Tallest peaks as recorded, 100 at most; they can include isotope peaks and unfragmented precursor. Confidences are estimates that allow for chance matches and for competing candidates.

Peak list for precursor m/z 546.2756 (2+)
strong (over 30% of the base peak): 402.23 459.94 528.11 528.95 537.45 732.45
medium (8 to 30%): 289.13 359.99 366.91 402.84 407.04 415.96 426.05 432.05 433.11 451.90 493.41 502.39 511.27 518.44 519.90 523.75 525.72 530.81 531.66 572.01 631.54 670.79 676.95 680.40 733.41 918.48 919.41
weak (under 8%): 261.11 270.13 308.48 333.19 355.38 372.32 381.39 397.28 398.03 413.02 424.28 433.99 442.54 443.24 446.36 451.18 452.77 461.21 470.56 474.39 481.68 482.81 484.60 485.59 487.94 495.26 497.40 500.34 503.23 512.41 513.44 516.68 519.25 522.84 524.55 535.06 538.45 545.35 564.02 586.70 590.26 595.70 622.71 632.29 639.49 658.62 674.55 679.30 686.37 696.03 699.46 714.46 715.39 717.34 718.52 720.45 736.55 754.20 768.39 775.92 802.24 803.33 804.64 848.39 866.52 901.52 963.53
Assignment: (+42.01)-MDATELKNK
Reliability: 98%
PTMs: acetylation on the N-terminus | Formula: C45H78N12O17S | Calculated monoisotopic mass: 1090.5329 Da | Explained intensity: 37% | Backbone bonds with an ion: 5 of 8 | From protein: Stress-induced protein sti1, putative (Tb05.26K5.210, Q57ZX0) | Protein positions: 1-9 | Neutral mass: 1090.537 Da | Order taken from the database: L6-K9
Fragment annotation:
289.13 b2
359.99 b3
366.91 y6 2+
402.23 y7 2+
443.24 b4-H2O
459.94 y8 2+
461.21 b4
502.39 y4
503.23 y4 isotope
537.45 parent-H2O 2+
590.26 b5
631.54 y5
714.46 y6-H2O
732.45 y6
733.41 y6 isotope
918.48 y8
919.41 y8 isotope

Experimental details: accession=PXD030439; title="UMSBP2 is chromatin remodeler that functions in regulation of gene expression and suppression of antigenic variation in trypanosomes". Material from Trypanosoma brucei was analysed. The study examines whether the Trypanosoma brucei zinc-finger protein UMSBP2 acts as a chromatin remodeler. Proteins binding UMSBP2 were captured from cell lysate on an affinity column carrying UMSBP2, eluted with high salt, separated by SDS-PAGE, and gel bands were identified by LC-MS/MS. Sample details: material: cell lysate; treatment: affinity pull-down with TbUMSBP2 bait; extract: high-salt eluate, SDS-PAGE gel band, tryptic digest. Digested with trypsin. Precursors were fragmented using CID; instrument: LTQ Orbitrap. Fragment m/z values are accurate only to about 0.5.